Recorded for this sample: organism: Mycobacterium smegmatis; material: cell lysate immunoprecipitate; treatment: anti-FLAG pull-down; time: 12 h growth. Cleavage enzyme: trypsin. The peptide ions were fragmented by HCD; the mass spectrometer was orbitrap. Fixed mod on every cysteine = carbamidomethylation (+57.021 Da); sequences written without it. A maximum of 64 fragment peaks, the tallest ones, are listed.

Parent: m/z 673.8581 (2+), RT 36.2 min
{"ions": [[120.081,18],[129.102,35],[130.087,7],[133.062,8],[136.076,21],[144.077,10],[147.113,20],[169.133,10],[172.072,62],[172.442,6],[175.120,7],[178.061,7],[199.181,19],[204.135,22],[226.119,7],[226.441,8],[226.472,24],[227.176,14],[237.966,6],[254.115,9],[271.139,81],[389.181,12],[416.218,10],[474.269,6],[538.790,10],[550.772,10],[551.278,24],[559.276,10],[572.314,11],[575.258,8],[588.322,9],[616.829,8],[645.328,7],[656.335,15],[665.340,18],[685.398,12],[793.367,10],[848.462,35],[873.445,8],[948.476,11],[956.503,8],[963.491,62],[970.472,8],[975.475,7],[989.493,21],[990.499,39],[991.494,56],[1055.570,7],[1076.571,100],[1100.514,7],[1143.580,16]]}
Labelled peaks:
147.11 → y1
204.14 → y2
416.22 → y4
572.31 → y5
685.40 → y6
848.46 → y7
963.49 → y8
1076.57 → y9
538.79 → y9²⁺
588.32 → y10²⁺
616.83 → y11²⁺
172.07 → b2
271.14 → b3
1143.58 → b10
129.10 → y1-H2O
130.09 → y1-NH3
254.12 → b3-NH3
144.08 → a2
665.34 → prec-NH3²⁺
136.08 → imm. Y
Matches:
1) NGVLDYLRPDGK (99%)
Mods: none; Calculated mass: 1345.6990 Da; Precursor mass error: +2.0 ppm; Intensity explained: 58%; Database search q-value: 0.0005; Precursor neutral mass: 1345.702 Da